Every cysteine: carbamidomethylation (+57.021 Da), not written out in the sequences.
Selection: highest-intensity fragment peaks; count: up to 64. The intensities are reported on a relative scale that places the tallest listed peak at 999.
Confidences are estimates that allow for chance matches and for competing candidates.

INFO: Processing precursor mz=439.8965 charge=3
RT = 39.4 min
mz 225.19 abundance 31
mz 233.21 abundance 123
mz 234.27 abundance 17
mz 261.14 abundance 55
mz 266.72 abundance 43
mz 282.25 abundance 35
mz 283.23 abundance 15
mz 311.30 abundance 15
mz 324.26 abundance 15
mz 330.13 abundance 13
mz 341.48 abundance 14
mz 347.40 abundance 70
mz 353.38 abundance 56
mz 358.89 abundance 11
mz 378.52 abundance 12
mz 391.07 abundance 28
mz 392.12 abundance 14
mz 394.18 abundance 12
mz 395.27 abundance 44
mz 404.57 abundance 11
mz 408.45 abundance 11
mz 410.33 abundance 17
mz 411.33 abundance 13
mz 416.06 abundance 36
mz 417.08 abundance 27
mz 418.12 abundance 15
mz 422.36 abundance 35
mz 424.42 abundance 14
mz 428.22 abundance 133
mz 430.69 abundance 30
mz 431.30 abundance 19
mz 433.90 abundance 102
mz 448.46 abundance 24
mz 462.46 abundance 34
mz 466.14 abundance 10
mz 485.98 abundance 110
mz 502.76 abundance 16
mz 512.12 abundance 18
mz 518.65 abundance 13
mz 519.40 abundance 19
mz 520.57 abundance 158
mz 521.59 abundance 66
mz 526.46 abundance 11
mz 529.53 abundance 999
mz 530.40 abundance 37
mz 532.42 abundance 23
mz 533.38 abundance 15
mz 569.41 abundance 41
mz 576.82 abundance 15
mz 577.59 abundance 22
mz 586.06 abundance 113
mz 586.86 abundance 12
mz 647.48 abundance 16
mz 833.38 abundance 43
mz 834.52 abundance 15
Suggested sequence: FLSHWDHITR(+6.02)
Certainty: confident
Next best: none close
PTMs: a heavy SILAC label on R10 | Formula: C55[13C]6H86N18O15 | Calculated mass: 1316.6721 Da | Precursor error: -3.4 ppm | Share of listed intensity explained: 66% | Neutral mass: 1316.668 Da
Peaks accounted for: a2 = 233.21 | b2 = 261.14 | y4^2 = 266.72 | y2 = 282.25 | y3 = 395.27 | p-H2O^3 = 433.90 | b7^2 = 462.46 | y7^2 = 485.98 | y8-H2O^2 or y8-NH3^2 = 520.57 | y8^2 = 529.53 | y4 = 532.42 | b9^2 = 569.41 | y9^2 = 586.06 | y6 = 833.38 | y6 13C = 834.52

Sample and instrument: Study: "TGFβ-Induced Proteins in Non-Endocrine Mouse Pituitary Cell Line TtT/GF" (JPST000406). Sampled organism(s): Mus musculus. The peptides come from proteins digested with trypsin. The instrument was LTQ Orbitrap. Fragment masses are of low resolution, good to about 0.5 m/z.